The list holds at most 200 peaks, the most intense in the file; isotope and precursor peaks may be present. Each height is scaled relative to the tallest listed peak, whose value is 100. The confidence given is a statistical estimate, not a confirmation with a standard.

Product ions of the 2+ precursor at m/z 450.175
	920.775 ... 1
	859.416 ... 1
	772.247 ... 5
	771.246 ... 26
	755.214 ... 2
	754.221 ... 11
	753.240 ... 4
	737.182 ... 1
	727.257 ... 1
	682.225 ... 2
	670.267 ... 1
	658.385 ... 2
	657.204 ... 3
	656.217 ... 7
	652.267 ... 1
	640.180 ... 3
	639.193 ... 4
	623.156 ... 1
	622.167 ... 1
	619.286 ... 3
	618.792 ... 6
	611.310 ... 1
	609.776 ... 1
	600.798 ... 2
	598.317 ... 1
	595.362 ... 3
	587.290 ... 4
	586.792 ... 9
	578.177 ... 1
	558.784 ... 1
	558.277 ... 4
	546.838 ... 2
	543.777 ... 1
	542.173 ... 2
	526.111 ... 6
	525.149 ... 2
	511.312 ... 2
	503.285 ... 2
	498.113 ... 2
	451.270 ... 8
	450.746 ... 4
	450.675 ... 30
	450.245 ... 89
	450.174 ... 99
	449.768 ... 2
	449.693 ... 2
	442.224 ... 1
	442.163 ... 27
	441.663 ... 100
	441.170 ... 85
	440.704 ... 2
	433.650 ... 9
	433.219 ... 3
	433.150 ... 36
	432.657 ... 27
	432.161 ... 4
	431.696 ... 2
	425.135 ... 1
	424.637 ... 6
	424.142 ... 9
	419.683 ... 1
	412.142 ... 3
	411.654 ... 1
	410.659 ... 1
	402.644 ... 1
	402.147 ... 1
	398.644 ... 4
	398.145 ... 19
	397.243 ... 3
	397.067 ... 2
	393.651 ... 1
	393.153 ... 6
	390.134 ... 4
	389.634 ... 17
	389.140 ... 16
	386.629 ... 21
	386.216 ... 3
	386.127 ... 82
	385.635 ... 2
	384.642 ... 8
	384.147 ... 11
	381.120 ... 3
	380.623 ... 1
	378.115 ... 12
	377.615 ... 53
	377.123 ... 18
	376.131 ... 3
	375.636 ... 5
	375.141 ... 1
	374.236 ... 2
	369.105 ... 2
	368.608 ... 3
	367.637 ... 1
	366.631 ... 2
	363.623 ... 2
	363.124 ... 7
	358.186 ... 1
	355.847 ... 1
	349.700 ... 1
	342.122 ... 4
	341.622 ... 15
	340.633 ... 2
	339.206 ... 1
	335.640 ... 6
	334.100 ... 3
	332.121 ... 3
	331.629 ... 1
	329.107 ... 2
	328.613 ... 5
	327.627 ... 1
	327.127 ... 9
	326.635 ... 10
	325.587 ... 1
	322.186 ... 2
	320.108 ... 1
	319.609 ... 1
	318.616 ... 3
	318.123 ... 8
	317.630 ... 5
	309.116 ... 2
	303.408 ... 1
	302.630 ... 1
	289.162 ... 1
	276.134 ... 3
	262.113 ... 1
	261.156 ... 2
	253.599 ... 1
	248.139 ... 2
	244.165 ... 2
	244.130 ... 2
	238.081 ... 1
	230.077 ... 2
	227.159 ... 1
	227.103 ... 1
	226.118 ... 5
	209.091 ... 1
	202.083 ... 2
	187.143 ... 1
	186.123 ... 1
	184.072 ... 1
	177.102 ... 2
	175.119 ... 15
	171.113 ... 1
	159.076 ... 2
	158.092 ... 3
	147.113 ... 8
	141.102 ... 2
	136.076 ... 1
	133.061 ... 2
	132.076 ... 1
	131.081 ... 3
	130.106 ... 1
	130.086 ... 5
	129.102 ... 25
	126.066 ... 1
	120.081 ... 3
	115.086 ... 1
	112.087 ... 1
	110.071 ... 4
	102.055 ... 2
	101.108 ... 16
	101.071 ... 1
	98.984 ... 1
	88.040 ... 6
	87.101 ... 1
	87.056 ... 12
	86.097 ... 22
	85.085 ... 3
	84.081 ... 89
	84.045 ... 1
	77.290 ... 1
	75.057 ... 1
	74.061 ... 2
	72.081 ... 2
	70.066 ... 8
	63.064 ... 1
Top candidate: NDEELNK + a calcium ion in place of two protons (+37.947 Da) (site open) (0.70)
Measured neutral mass: 898.335 Da
Fragment matches:
imm E-H2O	84.045
imm K-NH3	84.081
imm K-NH3 isotope	85.085
imm L/I	86.097
a1+	87.056
imm L/I isotope	87.101
imm D	88.040
imm K	101.108
imm E	102.055
y1-H2O+	129.102
y1-NH3+	130.086
y1-H2O+ isotope	130.106
y1+	147.113
a2+	202.083
b2+	230.077
y2-NH3+	244.130
y2+	261.156
y5-H2O++	326.635
y5-NH3++	327.127
y5-NH3++ isotope	327.627
y5++	335.640
y3+	374.236
y6-H2O++	384.147
y6-NH3++	384.642
y6++	393.153
y6++ isotope	393.651
b3+	397.067
precursor-H2O++	441.170
precursor-NH3++	441.663
precursor-NH3++ isotope	442.163
precursor++	450.174
precursor++ isotope	450.675
a4+	498.113
y4+	503.285
int. DE[+37.9469]EL	525.149
b4+	526.111
b5-NH3+	622.167
b5+	639.193
y5-H2O+	652.267
y5+	670.267
b6+	753.240

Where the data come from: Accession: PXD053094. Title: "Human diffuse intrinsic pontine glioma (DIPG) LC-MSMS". The sample material stems from Homo sapiens. enzyme=trypsin. Acquired on Q Exactive HF with HCD.